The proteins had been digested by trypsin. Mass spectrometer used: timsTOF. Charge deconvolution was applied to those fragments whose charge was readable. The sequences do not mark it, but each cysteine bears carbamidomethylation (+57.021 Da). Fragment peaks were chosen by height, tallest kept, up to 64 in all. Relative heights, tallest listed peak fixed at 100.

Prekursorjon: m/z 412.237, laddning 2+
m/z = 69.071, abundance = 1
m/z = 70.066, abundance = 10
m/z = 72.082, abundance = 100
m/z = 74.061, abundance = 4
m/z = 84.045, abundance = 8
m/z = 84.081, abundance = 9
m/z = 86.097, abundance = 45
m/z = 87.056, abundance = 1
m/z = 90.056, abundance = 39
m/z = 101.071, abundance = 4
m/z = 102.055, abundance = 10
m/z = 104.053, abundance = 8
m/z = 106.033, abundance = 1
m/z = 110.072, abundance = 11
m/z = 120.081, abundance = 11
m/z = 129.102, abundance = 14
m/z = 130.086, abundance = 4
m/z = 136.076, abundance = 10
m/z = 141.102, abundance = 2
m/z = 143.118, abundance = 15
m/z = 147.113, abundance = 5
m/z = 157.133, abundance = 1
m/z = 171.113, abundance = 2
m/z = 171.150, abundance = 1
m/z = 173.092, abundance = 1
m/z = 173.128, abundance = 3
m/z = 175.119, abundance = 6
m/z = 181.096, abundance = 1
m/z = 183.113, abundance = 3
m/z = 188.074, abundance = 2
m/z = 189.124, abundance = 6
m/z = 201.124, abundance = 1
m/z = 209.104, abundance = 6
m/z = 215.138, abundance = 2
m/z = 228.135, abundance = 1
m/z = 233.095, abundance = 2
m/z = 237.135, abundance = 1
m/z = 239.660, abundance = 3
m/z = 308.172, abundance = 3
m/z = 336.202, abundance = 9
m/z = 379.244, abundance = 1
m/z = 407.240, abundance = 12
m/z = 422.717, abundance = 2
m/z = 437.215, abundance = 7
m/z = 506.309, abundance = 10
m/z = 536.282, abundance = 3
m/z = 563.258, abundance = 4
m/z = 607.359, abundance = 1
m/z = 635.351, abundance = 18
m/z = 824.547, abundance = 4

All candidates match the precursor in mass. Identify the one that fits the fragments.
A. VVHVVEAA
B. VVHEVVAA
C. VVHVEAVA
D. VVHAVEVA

Option D, VVHAVEVA. In terms of matched b and y ions, the counts are 2 for A, 2 for B, 4 for C and 6 for D.

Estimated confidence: high
Fragment ions:
90.056	y1
189.124	y2
336.202	b3
407.240	b4
506.309	b5
635.351	b6
171.113	y2-H2O
171.150	a2
379.244	a4
607.359	a6
209.104	internal-HA
237.135	internal-VH
308.172	internal-VHA
437.215	internal-HAVE
72.082	Imm-V
84.045	Imm-E-H2O
102.055	Imm-E
110.072	Imm-H